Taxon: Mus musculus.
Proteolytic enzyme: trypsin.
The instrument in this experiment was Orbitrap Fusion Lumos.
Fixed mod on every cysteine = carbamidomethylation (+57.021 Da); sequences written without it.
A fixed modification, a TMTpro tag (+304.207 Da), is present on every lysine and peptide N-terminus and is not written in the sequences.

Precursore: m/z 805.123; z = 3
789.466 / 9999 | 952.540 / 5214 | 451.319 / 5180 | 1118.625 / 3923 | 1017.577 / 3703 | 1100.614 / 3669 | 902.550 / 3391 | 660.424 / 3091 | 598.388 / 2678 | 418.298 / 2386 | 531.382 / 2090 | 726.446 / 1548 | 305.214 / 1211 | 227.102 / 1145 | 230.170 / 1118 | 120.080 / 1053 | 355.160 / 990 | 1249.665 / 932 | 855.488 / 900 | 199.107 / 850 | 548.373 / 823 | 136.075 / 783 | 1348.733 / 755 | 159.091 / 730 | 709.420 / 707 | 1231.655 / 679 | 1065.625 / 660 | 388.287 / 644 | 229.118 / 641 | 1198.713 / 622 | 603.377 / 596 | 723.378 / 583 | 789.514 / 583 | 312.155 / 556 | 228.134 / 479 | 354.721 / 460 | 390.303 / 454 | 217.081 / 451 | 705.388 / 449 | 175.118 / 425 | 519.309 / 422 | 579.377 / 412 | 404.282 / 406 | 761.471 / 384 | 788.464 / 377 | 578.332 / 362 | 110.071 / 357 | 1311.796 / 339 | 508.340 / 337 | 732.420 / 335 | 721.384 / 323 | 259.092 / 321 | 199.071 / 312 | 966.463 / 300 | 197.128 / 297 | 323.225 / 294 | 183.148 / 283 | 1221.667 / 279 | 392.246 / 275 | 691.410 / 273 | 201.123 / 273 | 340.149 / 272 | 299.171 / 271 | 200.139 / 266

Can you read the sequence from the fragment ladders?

From precursor m/z 805.123 and charge 3+, the neutral mass comes to 2412.347 Da.

Series: y; read from: C-terminus; start: water plus a proton (19.018):
y1 451.319: +432.301 = K(+304.21)
y2 598.388: +147.069 = F
y3 726.446: +128.058 = Q
y4 855.488: +129.042 = E
y5 952.540: +97.052 = P
y6 1065.625: +113.085 = L/I
Spacing between the final y ion and MH+: 1347.73 = a gap of unknown composition

Take a proton (1.007) as the start and read the b series from the N-terminus:
b1 418.298: +417.291 = L/I with the terminal +304.21
b2 531.382: +113.084 = L/I
b3 660.424: +129.042 = E
b4 789.466: +129.042 = E
b5 902.550: +113.084 = L/I
b6 1017.577: +115.027 = D
b7 1118.625: +101.048 = T
b8 1249.665: +131.040 = M
b9 1348.733: +99.068 = V

The matching sequence is ILEEIDTMVLPEQFK, which has a calculated mass of 2412.347 Da. Note that the steps do not separate L from I.

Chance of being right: 0.99
Peak identities: Imm-F at 120.08; internal-DT-H2O at 199.07; internal-PE-CO at 199.11; internal-ID-CO at 201.12; internal-DT at 217.08; internal-PE at 227.10; internal-ID at 229.12; internal-EE at 259.09; intact tag at 305.21; internal-PEQ at 355.16; a1 at 390.30; b1 at 418.30; y1 at 451.32; b2 at 531.38; y2 at 598.39; b3 at 660.42; y3-NH3 at 709.42; y3 at 726.45; a4 at 761.47; b4 at 789.47; y4 at 855.49; b5 at 902.55; y5 at 952.54; b6 at 1017.58; y6 at 1065.63; b7-H2O at 1100.61; b7 at 1118.63; a8 at 1221.67; b8-H2O at 1231.66; b8 at 1249.67; b9 at 1348.73